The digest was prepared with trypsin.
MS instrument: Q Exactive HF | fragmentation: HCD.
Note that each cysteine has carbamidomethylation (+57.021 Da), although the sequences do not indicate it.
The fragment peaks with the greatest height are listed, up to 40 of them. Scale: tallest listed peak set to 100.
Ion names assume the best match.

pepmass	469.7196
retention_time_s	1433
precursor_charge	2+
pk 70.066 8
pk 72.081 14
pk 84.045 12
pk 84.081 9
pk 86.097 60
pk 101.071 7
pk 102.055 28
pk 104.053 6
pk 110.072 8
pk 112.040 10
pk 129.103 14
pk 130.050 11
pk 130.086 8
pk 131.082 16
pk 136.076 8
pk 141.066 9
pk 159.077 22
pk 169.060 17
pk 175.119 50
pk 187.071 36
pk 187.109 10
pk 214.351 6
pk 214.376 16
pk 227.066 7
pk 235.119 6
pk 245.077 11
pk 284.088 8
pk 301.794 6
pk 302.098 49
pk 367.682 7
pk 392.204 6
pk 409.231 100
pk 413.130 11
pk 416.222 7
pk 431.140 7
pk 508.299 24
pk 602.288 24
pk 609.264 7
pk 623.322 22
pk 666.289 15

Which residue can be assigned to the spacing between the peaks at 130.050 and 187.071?
The match is glycine (G): gap 57.021, residue mass 57.021.

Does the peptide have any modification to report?
Yes. Mods: acetylation on the N-terminus.

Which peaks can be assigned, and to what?
70.066 → immonium P
72.081 → immonium V
84.045 → immonium E-H2O
102.055 → a1
110.072 → immonium H
130.050 → b1
159.077 → a2
169.060 → b2-H2O
175.119 → y1
187.071 → b2
227.066 → int ED-H2O
235.119 → int PH
245.077 → int ED
284.088 → int GED-H2O
302.098 → int GED
367.682 → y6-H2O 2+
392.204 → y3-NH3
409.231 → y3
413.130 → b4-H2O
431.140 → b4
508.299 → y4
623.322 → y5

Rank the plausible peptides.
(+42.01)-SGEDVPHR
P(correct): 99%
Runners-up: nothing close

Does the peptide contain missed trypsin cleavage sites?
It has none.